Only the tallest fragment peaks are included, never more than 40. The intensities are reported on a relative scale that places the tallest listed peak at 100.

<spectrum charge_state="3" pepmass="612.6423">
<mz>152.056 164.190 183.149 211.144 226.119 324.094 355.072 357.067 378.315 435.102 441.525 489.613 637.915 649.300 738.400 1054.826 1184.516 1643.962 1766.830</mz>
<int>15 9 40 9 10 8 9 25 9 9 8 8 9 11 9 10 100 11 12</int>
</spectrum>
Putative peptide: GAPIVTLPEEEETAHSR, 60%; else another sequence or form, 40%
Assignments: 226.119 (b3), 649.300 (y11++), 1184.516 (y10)

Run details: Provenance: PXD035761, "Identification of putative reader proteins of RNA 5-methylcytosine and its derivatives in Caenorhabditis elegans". Biological source: Caenorhabditis elegans. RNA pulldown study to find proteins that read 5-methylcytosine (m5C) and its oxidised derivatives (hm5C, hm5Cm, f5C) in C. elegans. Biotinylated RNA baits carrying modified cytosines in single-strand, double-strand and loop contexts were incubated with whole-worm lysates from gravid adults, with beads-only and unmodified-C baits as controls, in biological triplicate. The sample: material: whole worm lysate, RNA bait pulldown; time: gravid adult; medium: NGM plates with E. coli HB101. Digestion protease: trypsin. Acquisition instrument: Q Exactive. Peaks come from MaxQuant's processed lists, in which most multiply charged fragments are given as 1+.